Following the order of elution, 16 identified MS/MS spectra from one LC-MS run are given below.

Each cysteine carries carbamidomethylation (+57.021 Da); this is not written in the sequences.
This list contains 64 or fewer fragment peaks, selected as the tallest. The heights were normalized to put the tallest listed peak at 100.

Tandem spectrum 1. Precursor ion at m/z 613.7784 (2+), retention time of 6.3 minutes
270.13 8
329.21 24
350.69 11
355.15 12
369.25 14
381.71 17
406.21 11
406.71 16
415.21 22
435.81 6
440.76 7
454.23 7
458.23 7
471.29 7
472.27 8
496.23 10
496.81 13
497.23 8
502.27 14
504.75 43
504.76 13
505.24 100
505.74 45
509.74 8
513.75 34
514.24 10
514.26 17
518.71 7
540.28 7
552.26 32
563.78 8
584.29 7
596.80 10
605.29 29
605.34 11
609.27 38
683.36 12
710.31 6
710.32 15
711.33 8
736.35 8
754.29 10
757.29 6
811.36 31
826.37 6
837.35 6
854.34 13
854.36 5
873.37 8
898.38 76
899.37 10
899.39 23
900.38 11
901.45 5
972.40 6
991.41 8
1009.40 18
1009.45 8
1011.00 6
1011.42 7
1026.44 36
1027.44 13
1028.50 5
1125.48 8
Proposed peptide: TVQSTTGHCVH
Certainty: secure
Modified residues: only the fixed ones
Mass error: -7.1 ppm
From protein: Heterogeneous nuclear ribonucleoprotein F (HNRNPF, P52597)
Annotation:
329.21 → b3
406.21 → y7(2+)
415.21 → y3
440.76 → y8-H2O(2+)
504.75 → y9-H2O(2+)
513.75 → y9(2+)
552.26 → y4
609.27 → y5
710.32 → y6
711.33 → y6+i
811.36 → y7
898.38 → y8
899.37 → y8+i
972.40 → b9
1009.40 → y9-NH3
1026.44 → y9
1027.44 → y9+i
1125.48 → y10

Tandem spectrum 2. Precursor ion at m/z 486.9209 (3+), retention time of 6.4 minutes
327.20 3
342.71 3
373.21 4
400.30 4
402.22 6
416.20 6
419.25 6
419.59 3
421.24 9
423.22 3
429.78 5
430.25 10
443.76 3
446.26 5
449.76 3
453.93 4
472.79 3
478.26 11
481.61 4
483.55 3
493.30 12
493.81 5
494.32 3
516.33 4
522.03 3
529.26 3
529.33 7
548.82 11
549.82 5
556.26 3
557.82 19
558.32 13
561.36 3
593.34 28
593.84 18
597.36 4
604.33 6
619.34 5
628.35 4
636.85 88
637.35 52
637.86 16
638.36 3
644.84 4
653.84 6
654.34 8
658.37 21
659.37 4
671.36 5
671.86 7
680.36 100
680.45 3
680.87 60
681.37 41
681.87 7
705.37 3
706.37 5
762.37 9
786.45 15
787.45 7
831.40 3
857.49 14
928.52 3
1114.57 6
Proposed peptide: VSSAEGAAKEEPKR
Certainty: probable
Modified residues: none
Mass error: -4.5 ppm
Annotation:
327.20 → b4-H2O
400.30 → y3
493.30 → y9(2+)
529.33 → y4
548.82 → y10-H2O(2+)
557.82 → y10(2+)
593.34 → y11(2+)
636.85 → y12(2+)
658.37 → y5
659.37 → y5+i
680.36 → y13(2+)
786.45 → y6
787.45 → y6+i
857.49 → y7
928.52 → y8
1114.57 → y10

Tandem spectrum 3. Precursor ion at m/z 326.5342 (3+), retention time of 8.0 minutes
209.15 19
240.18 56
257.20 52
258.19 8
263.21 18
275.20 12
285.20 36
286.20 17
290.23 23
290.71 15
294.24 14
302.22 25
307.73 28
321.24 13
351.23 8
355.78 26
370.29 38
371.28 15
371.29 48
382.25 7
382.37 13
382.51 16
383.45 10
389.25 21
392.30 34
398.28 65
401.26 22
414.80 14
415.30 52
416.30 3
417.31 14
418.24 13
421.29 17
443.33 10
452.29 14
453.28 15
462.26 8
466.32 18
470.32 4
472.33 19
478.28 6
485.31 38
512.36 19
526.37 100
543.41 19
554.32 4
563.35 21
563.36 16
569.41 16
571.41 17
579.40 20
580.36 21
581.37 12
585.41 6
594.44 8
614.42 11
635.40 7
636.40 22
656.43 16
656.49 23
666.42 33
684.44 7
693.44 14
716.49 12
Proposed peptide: RQIKASFK
Certainty: secure
Modified residues: none
Mass error: -1.1 ppm
From protein: Carbonic anhydrase 2 (CA2, P00918)
Annotation:
257.20 → a2
285.20 → b2
294.24 → y2
370.29 → a3
398.28 → b3
452.29 → y4
526.37 → b4
580.36 → y5
684.44 → b6
693.44 → y6

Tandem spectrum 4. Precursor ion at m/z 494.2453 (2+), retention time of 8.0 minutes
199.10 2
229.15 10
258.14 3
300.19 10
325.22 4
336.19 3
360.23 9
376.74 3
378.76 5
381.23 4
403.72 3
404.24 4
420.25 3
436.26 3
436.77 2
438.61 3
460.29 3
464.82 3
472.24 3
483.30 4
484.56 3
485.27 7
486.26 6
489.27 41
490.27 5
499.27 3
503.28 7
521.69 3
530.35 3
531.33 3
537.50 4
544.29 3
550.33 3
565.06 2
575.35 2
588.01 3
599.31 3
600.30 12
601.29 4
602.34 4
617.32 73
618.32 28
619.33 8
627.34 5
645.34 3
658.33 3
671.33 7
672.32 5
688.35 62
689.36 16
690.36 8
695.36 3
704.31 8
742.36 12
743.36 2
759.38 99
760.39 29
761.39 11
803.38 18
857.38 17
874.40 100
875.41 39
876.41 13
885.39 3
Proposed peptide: IDAAQEARN
Certainty: secure
Modified residues: none
Mass error: -2.1 ppm
From protein: Glucosidase 2 subunit beta (PRKCSH, P14314)
Annotation:
229.15 → b2
300.19 → b3
360.23 → y3
472.24 → y4-NH3
489.27 → y4
490.27 → y4+i
499.27 → b5
599.31 → y5-H2O
600.30 → y5-NH3 or a6
617.32 → y5
618.32 → y5+i
688.35 → y6
689.36 → y6+i
742.36 → y7-NH3
743.36 → y7-NH3+i
759.38 → y7
760.39 → y7+i
857.38 → y8-NH3
874.40 → y8
875.41 → y8+i

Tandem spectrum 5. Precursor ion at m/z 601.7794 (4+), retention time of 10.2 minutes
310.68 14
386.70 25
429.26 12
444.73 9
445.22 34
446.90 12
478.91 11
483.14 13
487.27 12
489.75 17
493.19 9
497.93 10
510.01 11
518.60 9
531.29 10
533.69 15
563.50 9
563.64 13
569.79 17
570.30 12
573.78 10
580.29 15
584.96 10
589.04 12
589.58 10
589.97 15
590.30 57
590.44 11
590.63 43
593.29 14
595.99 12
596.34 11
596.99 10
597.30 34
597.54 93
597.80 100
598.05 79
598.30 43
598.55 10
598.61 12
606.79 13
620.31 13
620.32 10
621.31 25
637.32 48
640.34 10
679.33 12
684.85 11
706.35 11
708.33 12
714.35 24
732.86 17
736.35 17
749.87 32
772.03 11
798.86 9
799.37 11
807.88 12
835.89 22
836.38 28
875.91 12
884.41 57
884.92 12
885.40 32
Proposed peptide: QAKHGDPGDAAQQEAKHREAEM
Certainty: probable
Modified residues: none
Mass error: -4.2 ppm
From protein: Programmed cell death protein 5 (PDCD5, O14737)
Annotation:
589.04 → b12(2+)
590.30 → y16(3+)
597.54 → precursor-H2O(4+)
620.31 → b6-NH3
637.32 → b6
714.35 → y12(2+)
749.87 → y13(2+)
835.89 → y15(2+)
884.41 → y16(2+)

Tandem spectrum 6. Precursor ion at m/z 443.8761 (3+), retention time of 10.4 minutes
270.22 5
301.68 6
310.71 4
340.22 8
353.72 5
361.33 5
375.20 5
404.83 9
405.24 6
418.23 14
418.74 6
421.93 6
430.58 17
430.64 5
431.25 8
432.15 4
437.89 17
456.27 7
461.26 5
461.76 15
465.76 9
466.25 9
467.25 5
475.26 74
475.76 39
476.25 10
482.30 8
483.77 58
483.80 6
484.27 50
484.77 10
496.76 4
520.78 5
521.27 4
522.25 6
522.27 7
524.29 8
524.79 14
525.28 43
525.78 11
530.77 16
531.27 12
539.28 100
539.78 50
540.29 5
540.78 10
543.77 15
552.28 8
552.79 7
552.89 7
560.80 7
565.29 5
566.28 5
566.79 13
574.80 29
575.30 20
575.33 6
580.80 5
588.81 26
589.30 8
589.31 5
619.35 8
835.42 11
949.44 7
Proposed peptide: RLPDHSENQAY
Certainty: secure
Modified residues: none
Mass error: -3.3 ppm
From protein: Interphotoreceptor matrix proteoglycan 1 (IMPG1, Q17R60)
Annotation:
270.22 → b2
353.72 → b6(2+)
418.23 → b7(2+)
437.89 → precursor-H2O(3+)
466.25 → b8-H2O(2+)
475.26 → b8(2+)
539.28 → b9(2+)
574.80 → b10(2+)
619.35 → b5
835.42 → b7
949.44 → b8

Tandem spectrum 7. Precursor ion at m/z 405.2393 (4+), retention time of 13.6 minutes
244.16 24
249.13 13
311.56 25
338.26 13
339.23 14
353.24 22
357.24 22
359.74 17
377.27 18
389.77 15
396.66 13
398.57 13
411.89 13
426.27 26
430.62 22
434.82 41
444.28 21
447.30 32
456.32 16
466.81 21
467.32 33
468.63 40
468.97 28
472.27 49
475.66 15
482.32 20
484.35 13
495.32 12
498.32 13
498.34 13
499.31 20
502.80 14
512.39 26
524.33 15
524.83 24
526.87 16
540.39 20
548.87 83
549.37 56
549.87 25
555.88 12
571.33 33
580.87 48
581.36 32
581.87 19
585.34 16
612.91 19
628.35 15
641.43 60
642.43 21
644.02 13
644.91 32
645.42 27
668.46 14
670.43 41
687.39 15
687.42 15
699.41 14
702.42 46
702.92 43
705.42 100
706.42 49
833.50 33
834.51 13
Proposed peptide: TLDKLDVKGKRVVM(ox)
Certainty: secure
Modified residues: oxidation on M14
Mass error: -0.2 ppm
From protein: Phosphoglycerate kinase 1 (PGK1, P00558)
Annotation:
466.81 → y8(2+)
468.63 → y12(3+)
524.33 → y9(2+)
571.33 → b5
580.87 → y10(2+)
644.91 → y11(2+)
687.42 → y6-H2O
702.42 → y12(2+)
705.42 → y6
706.42 → y6+i
833.50 → y7
834.51 → y7+i

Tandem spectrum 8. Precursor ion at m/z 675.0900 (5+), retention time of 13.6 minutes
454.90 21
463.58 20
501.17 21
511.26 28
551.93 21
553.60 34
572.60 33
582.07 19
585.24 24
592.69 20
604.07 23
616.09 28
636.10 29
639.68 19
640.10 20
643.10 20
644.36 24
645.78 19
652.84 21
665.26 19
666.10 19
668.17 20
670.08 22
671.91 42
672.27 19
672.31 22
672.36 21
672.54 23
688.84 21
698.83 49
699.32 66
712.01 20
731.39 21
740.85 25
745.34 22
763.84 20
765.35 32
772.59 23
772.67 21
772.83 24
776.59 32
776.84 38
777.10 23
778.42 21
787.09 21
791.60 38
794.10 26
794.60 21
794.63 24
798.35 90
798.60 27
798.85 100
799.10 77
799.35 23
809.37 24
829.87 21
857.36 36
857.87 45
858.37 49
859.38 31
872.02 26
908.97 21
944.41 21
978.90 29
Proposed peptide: HEEFEKSRMGPSGGEGMEPERRDSQDGSSY
Certainty: probable
Modified residues: none
Mass error: -2.3 ppm
From protein: LIM and SH3 domain protein 1 (LASP1, Q14847)
Annotation:
553.60 → b15(3+)
572.60 → b16(3+)
671.91 → b5
765.35 → b14(2+)
776.84 → y22(3+)
829.87 → b15(2+)
857.36 → y15(2+)
858.37 → b16(2+)
978.90 → y18(2+)

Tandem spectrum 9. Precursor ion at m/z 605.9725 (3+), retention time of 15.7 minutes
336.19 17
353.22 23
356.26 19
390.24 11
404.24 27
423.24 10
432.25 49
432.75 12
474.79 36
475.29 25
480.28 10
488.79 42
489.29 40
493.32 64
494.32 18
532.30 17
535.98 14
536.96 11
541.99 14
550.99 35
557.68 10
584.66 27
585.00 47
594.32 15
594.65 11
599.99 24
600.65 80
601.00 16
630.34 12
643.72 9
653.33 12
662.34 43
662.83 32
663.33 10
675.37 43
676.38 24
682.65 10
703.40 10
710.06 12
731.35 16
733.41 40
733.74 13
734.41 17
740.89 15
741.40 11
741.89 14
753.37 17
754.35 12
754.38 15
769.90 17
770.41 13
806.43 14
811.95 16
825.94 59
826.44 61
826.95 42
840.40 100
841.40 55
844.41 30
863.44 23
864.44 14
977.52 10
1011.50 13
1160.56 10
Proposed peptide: KQVHPDTGISSKAMGIM(ox)
Certainty: probable
Modified residues: oxidation on M17
Mass error: -3.4 ppm
Annotation:
336.19 → y3
353.22 → b6(2+)
356.26 → b3
432.25 → b8(2+)
475.29 → b4-H2O
488.79 → b9(2+)
493.32 → b4
494.32 → b4+i
532.30 → b10(2+)
550.99 → b16(3+)
599.99 → precursor-H2O(3+)
662.34 → y13(2+)
675.37 → b13(2+)
740.89 → b14(2+)
753.37 → y7
806.43 → b7
825.94 → b16(2+)
840.40 → y8
841.40 → y8+i
844.41 → y16(2+)
863.44 → b8
864.44 → b8+i

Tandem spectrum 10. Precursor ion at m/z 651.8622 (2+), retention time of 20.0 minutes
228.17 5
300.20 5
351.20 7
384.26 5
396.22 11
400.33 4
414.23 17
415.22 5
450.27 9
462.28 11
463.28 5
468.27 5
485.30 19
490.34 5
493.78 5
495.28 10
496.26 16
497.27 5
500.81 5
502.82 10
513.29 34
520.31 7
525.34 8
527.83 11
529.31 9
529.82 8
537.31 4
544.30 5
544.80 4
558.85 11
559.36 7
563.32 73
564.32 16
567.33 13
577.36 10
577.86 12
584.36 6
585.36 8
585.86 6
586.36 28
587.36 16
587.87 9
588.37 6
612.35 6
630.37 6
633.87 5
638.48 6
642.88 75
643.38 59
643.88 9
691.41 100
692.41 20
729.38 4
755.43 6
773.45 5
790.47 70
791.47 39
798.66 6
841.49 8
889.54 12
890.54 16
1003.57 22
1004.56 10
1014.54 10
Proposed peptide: EGLNVVKTGRVM
Certainty: secure
Modified residues: none
Mass error: -2.1 ppm
Annotation:
300.20 → b3
396.22 → b4-H2O
414.23 → b4
415.22 → b4+i
462.28 → y4
485.30 → a5
495.28 → b5-H2O
496.26 → b5-NH3
497.27 → b5-NH3+i
513.29 → b5
527.83 → b10(2+)
558.85 → y10(2+)
563.32 → y5
564.32 → y5+i
577.36 → b11(2+)
584.36 → a6
612.35 → b6
642.88 → precursor-H2O(2+)
691.41 → y6
692.41 → y6+i
773.45 → y7-NH3
790.47 → y7
791.47 → y7+i
841.49 → b8
889.54 → y8
1003.57 → y9
1004.56 → y9+i

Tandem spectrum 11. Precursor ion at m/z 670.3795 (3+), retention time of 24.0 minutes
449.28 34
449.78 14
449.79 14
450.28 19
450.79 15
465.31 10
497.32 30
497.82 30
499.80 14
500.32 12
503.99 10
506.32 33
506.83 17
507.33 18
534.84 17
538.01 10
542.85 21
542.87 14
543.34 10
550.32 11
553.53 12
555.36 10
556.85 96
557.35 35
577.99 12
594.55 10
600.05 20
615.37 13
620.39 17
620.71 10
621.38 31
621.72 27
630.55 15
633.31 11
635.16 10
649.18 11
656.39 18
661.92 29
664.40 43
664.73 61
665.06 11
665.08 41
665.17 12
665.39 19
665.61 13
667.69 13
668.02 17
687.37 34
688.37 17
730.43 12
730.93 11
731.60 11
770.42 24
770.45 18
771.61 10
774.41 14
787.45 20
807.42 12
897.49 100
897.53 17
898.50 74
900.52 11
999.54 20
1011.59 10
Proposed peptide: IANRVTDKLTPIHDRIF
Certainty: probable
Modified residues: none
Mass error: -2.5 ppm
From protein: Proteasome subunit beta type-6 (PSMB6, P28072)
Annotation:
497.32 → b9-H2O(2+)
499.80 → y8(2+)
506.32 → b9(2+)
550.32 → y4
620.39 → y10(2+)
661.92 → b12(2+)
664.73 → precursor-H2O(3+)
687.37 → y5
688.37 → y5+i
730.43 → b13(2+)
770.42 → b7
897.49 → y7
1011.59 → b9

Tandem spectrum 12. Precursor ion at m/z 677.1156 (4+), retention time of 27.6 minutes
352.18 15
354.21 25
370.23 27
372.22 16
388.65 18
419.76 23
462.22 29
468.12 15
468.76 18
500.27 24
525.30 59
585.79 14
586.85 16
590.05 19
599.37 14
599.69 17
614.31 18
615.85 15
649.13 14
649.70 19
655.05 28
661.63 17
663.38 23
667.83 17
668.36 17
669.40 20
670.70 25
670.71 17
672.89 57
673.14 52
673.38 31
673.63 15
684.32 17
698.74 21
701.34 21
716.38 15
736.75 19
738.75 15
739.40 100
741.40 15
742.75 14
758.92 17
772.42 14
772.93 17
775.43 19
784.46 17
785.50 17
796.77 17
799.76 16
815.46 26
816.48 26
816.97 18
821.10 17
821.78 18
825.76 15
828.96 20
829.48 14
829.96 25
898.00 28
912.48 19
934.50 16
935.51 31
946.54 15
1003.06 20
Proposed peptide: GGKEQNSPIYISRIIPGGVAERHGGL
Certainty: secure
Modified residues: none
Mass error: -2.8 ppm
From protein: Protein lin-7 homolog A (LIN7A, O14910)
Annotation:
354.21 → b4-H2O
372.22 → b4
500.27 → b5
525.30 → y11(2+)
614.31 → b6
668.36 → y6
672.89 → precursor-H2O(4+)
684.32 → b7-NH3
701.34 → b7
739.40 → y7
772.42 → b14(2+)
816.48 → y16(2+)
828.96 → b15(2+)
898.00 → y17(2+)
934.50 → b18(2+) or y10-H2O
935.51 → y10-NH3
1003.06 → y19(2+)

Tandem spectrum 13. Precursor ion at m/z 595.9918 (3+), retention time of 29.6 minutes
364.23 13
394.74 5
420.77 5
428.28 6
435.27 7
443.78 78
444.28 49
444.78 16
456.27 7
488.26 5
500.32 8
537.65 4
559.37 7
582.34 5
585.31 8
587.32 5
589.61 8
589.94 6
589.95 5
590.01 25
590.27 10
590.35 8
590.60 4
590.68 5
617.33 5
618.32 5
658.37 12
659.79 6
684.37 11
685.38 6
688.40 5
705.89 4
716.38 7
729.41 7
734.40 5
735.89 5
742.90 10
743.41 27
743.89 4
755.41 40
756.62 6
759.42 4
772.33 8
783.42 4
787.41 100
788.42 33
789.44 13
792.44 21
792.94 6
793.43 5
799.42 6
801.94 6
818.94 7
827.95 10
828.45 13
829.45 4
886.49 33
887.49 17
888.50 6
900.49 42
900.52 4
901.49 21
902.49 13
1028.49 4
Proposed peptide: ALVKDMELPTEKEVAL
Certainty: secure
Modified residues: none
Mass error: -3.3 ppm
From protein: Microtubule-associated protein 4 (MAP4, P27816)
Annotation:
443.78 → y8(2+)
500.32 → y9(2+)
559.37 → y5
590.01 → precursor-H2O(3+)
658.37 → b6
688.40 → y6
742.90 → b13(2+) or y13-H2O(2+)
772.33 → y7-NH3
787.41 → b7
788.42 → b7+i
789.44 → y7
792.44 → b14(2+) or y14-H2O(2+)
827.95 → b15(2+)
886.49 → y8
887.49 → y8+i
900.49 → b8

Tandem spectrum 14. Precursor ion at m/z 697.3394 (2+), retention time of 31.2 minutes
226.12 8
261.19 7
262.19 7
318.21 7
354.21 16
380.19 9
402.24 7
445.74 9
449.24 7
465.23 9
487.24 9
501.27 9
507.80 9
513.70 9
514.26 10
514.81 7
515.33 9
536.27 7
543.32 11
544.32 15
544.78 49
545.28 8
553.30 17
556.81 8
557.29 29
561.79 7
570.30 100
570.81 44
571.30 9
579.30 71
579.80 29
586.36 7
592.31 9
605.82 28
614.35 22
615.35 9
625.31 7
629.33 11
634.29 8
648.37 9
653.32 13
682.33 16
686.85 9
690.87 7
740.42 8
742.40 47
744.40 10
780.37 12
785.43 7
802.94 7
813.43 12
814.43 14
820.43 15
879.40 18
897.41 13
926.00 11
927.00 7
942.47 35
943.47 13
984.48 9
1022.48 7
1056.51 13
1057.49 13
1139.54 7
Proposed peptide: LFGPQAQAENTAF
Certainty: probable
Modified residues: none
Mass error: -2.2 ppm
From protein: Retinaldehyde-binding protein 1 (RLBP1, P12271)
Annotation:
261.19 → b2
318.21 → b3
543.32 → b5
586.36 → a6
614.35 → b6
615.35 → b6+i
634.29 → y6-H2O
742.40 → b7
780.37 → y7
785.43 → a8
813.43 → b8
942.47 → b9
943.47 → b9+i
1056.51 → b10
1139.54 → b11-H2O

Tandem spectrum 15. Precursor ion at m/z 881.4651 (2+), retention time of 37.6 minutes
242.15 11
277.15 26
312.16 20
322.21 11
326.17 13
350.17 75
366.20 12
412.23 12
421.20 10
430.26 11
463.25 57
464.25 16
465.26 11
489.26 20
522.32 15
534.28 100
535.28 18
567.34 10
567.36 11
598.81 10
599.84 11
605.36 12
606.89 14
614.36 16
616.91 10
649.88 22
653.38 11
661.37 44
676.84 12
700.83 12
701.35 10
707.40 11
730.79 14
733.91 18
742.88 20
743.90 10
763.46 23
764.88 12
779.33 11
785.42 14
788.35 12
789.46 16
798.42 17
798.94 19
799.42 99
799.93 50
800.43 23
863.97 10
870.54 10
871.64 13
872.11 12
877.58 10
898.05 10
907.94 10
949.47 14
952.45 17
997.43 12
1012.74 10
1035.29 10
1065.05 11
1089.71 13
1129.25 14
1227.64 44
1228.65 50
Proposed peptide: DAYLAPNNLKPVVAEF via the M+1 peak
Certainty: secure
Modified residues: none
From protein: Serotransferrin (TF, P02787)
Annotation:
277.15 → y2-H2O
322.21 → a3
350.17 → b3
366.20 → y3
463.25 → b4
464.25 → b4+i
465.26 → y4
534.28 → b5
535.28 → b5+i
649.88 → y12(2+)
661.37 → y6
789.46 → y7
872.11 → precursor-H2O(2+)
1227.64 → y11

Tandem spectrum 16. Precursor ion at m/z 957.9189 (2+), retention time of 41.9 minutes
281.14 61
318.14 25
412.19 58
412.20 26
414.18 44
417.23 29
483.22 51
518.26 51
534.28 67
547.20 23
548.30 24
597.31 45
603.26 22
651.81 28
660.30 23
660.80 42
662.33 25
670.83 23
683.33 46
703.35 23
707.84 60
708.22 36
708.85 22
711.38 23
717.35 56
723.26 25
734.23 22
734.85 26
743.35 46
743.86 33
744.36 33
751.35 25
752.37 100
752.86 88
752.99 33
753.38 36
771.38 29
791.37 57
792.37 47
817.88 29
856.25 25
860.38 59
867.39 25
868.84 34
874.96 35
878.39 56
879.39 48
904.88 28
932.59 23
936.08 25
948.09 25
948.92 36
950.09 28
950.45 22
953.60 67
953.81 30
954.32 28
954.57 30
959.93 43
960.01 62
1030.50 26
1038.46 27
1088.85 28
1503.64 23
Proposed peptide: SIEFGQESPEQSLAMDF
Certainty: secure
Modified residues: none
Mass error: -6.3 ppm
From protein: Microtubule-associated protein 1B (MAP1B, P46821)
Annotation:
281.14 → y2
412.19 → y3
483.22 → y4
534.28 → b5
662.33 → b6
683.33 → y6
791.37 → b7
860.38 → b8-H2O
878.39 → b8
948.92 → precursor-H2O(2+)
1503.64 → b14

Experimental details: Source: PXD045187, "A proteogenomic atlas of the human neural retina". Source organism: Homo sapiens. Digestion of the proteins employed chymotrypsin. MS instrument: timsTOF Pro 2. Fragment tolerance: 0.5 m/z.